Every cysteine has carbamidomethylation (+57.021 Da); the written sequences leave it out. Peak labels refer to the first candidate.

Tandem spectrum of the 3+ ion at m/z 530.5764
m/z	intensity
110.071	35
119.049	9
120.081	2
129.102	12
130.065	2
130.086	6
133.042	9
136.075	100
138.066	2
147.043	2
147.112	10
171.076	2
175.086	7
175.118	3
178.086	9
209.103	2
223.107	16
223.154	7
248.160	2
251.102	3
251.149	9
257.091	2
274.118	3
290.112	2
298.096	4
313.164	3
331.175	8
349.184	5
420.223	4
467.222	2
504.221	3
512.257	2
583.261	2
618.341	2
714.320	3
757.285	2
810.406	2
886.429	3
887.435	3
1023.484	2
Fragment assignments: 147.112: y1 +K | 349.184: y2 +W(+15.99) | 420.223: y3 +A | 886.429: y7 | 1023.484: y8 +H | 512.257: y8²⁺ | 251.102: b2 +YS | 129.102: y1-H2O | 130.086: y1-NH3 | 331.175: y2-H2O | 583.261: y9-H2O²⁺ | 290.112: b3-H2O | 223.107: a2 | 209.103: internal-HA | 223.154: internal-LH-CO | 251.149: internal-LH | 274.118: internal-AW(+15.99) | 298.096: internal-CH | 467.222: internal-HTDL | 110.071: Imm-H | 133.042: Imm-C(cam) | 136.075: Imm-Y | 887.435: y7 iso1
Peptide: YSGVCHTDLHAW(+15.99)K (likely, 75%)
Measured neutral mass: 1588.707 Da

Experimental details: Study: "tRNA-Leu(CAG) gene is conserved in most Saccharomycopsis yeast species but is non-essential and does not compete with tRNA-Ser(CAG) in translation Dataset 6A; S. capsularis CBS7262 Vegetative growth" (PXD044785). The sample was prepared from Saccharomycopsis capsularis. Recorded for this sample: strain: CBS7262; material: cells; time: vegetative growth, 3 days; medium: YPD agar. Protease: trypsin. Fragmentation: HCD; instrument: Q Exactive.